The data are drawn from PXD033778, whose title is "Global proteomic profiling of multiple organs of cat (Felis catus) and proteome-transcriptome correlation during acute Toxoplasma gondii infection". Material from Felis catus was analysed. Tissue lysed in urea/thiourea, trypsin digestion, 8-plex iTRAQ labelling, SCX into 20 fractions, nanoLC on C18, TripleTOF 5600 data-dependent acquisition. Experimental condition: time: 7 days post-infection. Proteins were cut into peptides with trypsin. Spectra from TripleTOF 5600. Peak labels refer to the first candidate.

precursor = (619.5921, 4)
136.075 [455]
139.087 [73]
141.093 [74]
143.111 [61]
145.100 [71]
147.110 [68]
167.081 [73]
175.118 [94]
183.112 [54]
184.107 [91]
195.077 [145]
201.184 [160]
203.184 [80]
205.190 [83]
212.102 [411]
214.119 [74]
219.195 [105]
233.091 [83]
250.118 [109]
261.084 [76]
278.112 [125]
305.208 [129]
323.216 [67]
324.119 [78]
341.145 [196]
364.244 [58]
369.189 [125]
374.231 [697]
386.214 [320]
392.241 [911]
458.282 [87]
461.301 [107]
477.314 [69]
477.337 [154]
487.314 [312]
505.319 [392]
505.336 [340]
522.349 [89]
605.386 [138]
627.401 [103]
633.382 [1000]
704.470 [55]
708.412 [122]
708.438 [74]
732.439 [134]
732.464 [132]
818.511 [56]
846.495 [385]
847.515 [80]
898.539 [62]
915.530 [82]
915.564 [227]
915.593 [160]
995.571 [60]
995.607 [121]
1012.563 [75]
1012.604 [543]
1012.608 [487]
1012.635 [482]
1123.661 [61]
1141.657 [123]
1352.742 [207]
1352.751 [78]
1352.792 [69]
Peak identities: 175.118 y1+ | 386.214 y3+ | 818.511 y4+ | 915.564 y5+ | 458.282 y5++ | 1012.608 y6+ | 1141.657 y7+ | 1352.751 y9+ | 392.241 b1+ | 505.336 b2+ | 633.382 b3+ | 732.464 b4+ | 846.495 b5+ | 369.189 y3-NH3+ | 898.539 y5-NH3+ | 1123.661 y7-H2O+ | 487.314 b2-H2O+ | 364.244 a1+ | 477.337 a2+ | 605.386 a3+ | 184.107 int. NP-CO | 212.102 int. NP | 214.119 int. VN | 250.118 int. NY-CO | 278.112 int. NY | 341.145 int. PNE | 136.075 immonium Y
Candidate: [iTRAQ8plex]-SIQVNYNPNEPPK[iTRAQ8plex]PNR
Match confidence: 99%
Other candidates: none
Matched intensity: 56%
Cleavages seen: 12 of 15
From protein: Fibrinogen C-terminal domain-containing protein (FGG, A0ABI7YZQ5)
Organism: Felis catus
Order not fixed by the main ion series: Y6-N7, P8-N9, P14-N15